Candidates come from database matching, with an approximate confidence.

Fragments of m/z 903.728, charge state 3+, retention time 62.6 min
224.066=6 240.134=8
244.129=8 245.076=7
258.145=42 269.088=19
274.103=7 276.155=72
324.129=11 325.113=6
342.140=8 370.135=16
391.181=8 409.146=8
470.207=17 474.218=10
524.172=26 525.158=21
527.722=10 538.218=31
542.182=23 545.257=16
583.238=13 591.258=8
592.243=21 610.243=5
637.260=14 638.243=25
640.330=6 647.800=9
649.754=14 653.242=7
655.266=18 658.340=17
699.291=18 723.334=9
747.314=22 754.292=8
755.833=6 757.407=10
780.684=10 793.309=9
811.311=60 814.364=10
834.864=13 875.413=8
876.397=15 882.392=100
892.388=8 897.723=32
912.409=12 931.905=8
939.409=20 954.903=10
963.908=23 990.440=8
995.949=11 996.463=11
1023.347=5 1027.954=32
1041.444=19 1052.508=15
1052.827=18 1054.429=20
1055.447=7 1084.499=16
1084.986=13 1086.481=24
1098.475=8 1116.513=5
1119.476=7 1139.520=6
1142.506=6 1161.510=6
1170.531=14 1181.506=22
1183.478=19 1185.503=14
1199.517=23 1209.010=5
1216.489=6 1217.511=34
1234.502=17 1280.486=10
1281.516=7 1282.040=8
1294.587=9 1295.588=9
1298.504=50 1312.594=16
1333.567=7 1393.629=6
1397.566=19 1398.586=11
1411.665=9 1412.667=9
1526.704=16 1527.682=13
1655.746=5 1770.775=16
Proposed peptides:
* D[-18.0106]GNTGDIKEEGTLVDEDKGTDM[+15.9949]DEK - likely
Observed mass: 2708.162 Da
Marked peaks: [(244.129, "DK internal"), (245.076, "DE internal"), (258.145, "y(2)-18"), (269.088, "b(3)"), (274.103, "TGD internal"), (276.155, "y(2)"), (342.140, "a(4)"), (370.135, "b(4)"), (391.181, "y(3)"), (409.146, "b(5)-18"), (470.207, "y(8)^2+"), (474.218, "y(4)-64"), (524.172, "b(6)-18"), (525.158, "b(6)-17"), (527.722, "y(9)^2+"), (538.218, "y(4)"), (542.182, "b(6)"), (583.238, "y(10)-18^2+"), (591.258, "b(12)-18^2+"), (592.243, "y(10)^2+"), (637.260, "b(7)-18"), (638.243, "b(7)-17"), (647.800, "b(13)-18^2+"), (649.754, "y(11)^2+"), (653.242, "y(5)"), (655.266, "b(7)"), (699.291, "y(12)^2+"), (747.314, "y(13)-17^2+"), (754.292, "y(6)"), (755.833, "y(13)^2+"), (793.309, "y(7)-18"), (811.311, "y(7)"), (814.364, "y(22)^3+"), (834.864, "y(15)^2+"), (875.413, "y(8)-64"), (882.392, "precursor-64^3+"), (897.723, "precursor-18^3+"), (912.409, "b(9)"), (931.905, "y(17)-64^2+"), (939.409, "y(8)"), (954.903, "y(17)-18^2+"), (963.908, "y(17)^2+"), (990.440, "y(9)-64"), (1027.954, "y(18)^2+"), (1041.444, "b(10)"), (1054.429, "y(9)"), (1084.499, "y(19)^2+"), (1086.481, "b(21)^2+"), (1098.475, "b(11)"), (1119.476, "y(10)-64"), (1161.510, "y(21)-18^2+"), (1170.531, "y(21)^2+"), (1181.506, "b(12)-18"), (1183.478, "y(10)"), (1199.517, "b(12)"), (1209.010, "b(23)-17^2+"), (1217.511, "b(23)^2+"), (1234.502, "y(11)-64"), (1280.486, "y(11)-18"), (1282.040, "b(24)^2+"), (1294.587, "b(13)-18"), (1295.588, "b(13)-17"), (1298.504, "y(11)"), (1312.594, "b(13)"), (1333.567, "y(12)-64"), (1397.566, "y(12)"), (1411.665, "b(14)"), (1412.667, "b(14) isotope"), (1526.704, "b(15)"), (1655.746, "b(16)"), (1770.775, "b(17)")]

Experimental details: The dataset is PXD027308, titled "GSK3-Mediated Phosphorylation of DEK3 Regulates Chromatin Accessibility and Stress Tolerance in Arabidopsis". Sample source (organism): Arabidopsis thaliana. The sample: material: seedling nuclei; time: 10 days old; genotype: DEK3 T313A-GFP (phospho-null); treatment: GFP immunoprecipitation; extract: anti-GFP pull-down of cross-linked nuclear extract. Digestion protease: trypsin. The fragmentation method was HCD, and the measurements were made on Q Exactive.